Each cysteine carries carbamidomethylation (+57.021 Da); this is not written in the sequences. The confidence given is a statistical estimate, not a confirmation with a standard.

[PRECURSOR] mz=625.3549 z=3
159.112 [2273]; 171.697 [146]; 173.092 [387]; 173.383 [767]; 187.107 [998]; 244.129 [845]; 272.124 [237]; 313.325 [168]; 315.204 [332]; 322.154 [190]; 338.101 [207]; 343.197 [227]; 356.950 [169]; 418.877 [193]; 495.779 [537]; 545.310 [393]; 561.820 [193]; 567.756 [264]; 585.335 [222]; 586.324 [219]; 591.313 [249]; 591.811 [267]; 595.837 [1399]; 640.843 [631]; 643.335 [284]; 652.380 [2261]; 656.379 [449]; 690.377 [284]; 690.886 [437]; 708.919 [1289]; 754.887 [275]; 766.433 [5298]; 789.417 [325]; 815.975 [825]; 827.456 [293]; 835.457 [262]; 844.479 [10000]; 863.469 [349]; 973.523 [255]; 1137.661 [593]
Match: SVGVDILTVGQYLRPTR
Match confidence: 0.99
Modified residues: none
Calculated monoisotopic mass: 1873.0421 Da
Cleavages seen: 8 of 16
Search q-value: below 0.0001
Species: Ferrimicrobium acidiphilum
Neutral mass: 1873.043 Da
Annotation:
159.112 [2273] a(2)+; 171.697 [146] n/a; 173.092 [387] n/a; 173.383 [767] n/a; 187.107 [998] b(2)+; 244.129 [845] b(3)+; 272.124 [237] int GVD; 313.325 [168] n/a; 315.204 [332] a(4)+; 322.154 [190] n/a; 338.101 [207] n/a; 343.197 [227] b(4)+; 356.950 [169] n/a; 418.877 [193] n/a; 495.779 [537] y(8)++; 545.310 [393] y(9)++; 561.820 [193] n/a; 567.756 [264] n/a; 585.335 [222] n/a; 586.324 [219] n/a; 591.313 [249] n/a; 591.811 [267] n/a; 595.837 [1399] y(10)++; 640.843 [631] n/a; 643.335 [284] n/a; 652.380 [2261] y(11)++; 656.379 [449] n/a; 690.377 [284] n/a; 690.886 [437] n/a; 708.919 [1289] y(12)++; 754.887 [275] n/a; 766.433 [5298] y(13)++; 789.417 [325] n/a; 815.975 [825] y(14)++; 827.456 [293] n/a; 835.457 [262] n/a; 844.479 [10000] y(15)++; 863.469 [349] n/a; 973.523 [255] y(8)-NH3+; 1137.661 [593] n/a

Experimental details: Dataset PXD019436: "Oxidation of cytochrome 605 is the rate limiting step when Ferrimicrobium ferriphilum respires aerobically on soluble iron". organism=Ferrimicrobium acidiphilum DSM 19497. Sample details: strain: DSM 19497; material: cells. Enzyme: trypsin. Mass spectrometer Orbitrap Fusion, fragmentation HCD.